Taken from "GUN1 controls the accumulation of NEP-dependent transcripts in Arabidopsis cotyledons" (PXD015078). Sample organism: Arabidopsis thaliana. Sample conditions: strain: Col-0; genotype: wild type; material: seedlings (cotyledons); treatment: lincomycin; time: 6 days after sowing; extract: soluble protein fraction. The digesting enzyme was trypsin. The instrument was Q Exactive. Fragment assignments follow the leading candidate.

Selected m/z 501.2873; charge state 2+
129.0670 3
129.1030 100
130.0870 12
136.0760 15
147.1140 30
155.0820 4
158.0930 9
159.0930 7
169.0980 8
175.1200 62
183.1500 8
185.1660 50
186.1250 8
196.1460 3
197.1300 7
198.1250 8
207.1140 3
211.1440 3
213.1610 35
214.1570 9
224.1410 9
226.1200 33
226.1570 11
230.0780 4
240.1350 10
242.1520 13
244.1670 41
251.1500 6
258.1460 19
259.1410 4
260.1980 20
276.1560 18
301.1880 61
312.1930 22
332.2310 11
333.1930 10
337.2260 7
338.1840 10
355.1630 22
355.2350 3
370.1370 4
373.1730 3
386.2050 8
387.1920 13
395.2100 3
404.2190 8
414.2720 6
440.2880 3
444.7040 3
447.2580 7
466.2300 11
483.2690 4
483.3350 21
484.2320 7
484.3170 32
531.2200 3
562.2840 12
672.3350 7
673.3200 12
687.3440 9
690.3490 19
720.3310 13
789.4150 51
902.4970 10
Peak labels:
y1-H2O	129.1030
y1-NH3	130.0870
y1	147.1140
a2	185.1660
b2	213.1610
y3	332.2310
y7-H2O++	386.2050
y7++	395.2100
b4	440.2880
y4	447.2580
y5	562.2840
y6-H2O	672.3350
y6-NH3	673.3200
y6	690.3490
y7	789.4150
y8	902.4970
Top hit: VLVQDDGKK
Estimated probability: 0.99
Theoretical neutral mass: 1000.5553 Da
Precursor error: +4.7 ppm
Intensity explained: 38%
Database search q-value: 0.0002
Order not fixed by the main ion series: G7-K8